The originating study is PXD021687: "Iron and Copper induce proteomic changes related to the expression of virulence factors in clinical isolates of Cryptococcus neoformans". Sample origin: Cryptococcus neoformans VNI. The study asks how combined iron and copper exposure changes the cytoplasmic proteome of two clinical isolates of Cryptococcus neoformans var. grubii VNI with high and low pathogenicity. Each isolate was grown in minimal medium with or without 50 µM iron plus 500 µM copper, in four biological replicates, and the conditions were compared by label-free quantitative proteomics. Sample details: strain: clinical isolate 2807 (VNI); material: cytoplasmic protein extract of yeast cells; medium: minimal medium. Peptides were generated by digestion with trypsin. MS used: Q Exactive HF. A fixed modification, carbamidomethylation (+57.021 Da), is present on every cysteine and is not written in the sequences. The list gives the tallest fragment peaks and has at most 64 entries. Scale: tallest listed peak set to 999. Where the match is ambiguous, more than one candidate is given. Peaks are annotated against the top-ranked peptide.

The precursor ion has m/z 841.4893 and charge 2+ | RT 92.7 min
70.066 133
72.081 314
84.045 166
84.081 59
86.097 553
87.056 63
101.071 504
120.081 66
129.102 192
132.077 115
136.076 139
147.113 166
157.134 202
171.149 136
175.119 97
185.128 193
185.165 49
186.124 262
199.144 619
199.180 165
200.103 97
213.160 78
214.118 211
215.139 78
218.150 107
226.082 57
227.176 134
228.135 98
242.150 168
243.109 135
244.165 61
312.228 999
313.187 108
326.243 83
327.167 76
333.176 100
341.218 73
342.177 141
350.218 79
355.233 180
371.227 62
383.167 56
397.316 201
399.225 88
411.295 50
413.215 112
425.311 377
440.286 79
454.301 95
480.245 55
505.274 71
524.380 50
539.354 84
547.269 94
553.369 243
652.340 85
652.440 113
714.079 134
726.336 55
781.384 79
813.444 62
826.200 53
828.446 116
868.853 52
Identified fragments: 147.113 [y1 +K] | 244.165 [y2 +P] | 547.269 [y5 +SES] | 828.446 [y8 +PAL] | 199.144 [b2 +VV] | 312.228 [b3 +L] | 425.311 [b4 +I] | 553.369 [b5 +Q] | 652.440 [b6 +V] | 129.102 [y1-H2O] | 313.187 [y3-H2O] | 171.149 [a2] | 397.316 [a4] | 157.134 [int(AL-CO)] | 185.128 [int(AL)] | 185.165 [int(VL-CO)] | 199.180 [int(LI-CO)] | 213.160 [int(VL)] | 227.176 [int(LI)] | 228.135 [int(QV)] | 242.150 [int(IQ)] | 326.243 [int(VLI)] | 341.218 [int(IQV)] | 355.233 [int(LIQ)] | 399.225 [int(VTTP)] | 454.301 [int(VLIQ)] | 70.066 [imm P] | 72.081 [imm V] | 84.045 [imm E-H2O] | 84.081 [imm K-NH3] | 86.097 [imm L/I] | 101.071 [imm Q]
Best match: VVLIQVTTPALSESPK (confidence 0.99)
Formula: C76H132N18O24 | Calculated mass: 1680.9662 Da | Explained intensity: 70% | Protein match: Trehalose-6-phosphate phosphatase (TPS2, Q059G6) | Species: Cryptococcus neoformans | Residues the ladder does not order: P9-L11, S12-S14